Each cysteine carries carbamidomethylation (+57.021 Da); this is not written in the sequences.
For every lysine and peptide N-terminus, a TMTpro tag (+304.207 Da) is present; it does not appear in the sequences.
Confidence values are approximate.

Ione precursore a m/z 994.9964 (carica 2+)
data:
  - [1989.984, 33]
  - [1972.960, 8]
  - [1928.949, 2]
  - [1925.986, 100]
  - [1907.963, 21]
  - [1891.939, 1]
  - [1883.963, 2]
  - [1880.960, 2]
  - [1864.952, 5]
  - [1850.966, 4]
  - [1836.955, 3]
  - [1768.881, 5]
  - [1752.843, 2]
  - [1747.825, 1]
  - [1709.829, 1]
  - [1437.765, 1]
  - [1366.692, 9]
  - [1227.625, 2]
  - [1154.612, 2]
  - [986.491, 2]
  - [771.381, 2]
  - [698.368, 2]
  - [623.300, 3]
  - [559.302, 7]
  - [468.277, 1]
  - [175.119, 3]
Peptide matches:
1. YTEVSNRPDVM(+15.99)MAR: 0.45
2. YTEVSNRPDVMM(+15.99)AR: 0.40
Precursor neutral mass: 1987.978 Da
Fragment annotation under the best match:
1366.692 → b9
559.302 → y5-CH4SO
623.300 → y5
175.119 → y1
986.491 → parent-NH3^2
771.381 → y7-CH4SO
1227.625 → y11-CH4SO
1154.612 → b7
698.368 → b3
468.277 → b1

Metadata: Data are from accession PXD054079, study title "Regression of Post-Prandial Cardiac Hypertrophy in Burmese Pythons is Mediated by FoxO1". Derived from Python bivittatus. The sample: material: heart ventricle tissue; mixed: pooled feeding timepoints (TMT multiplex). For digestion, trypsin was used. Source instrument: Q Exactive HF-X. Fragment peaks have been charge-reduced to 1+ wherever their charge could be determined.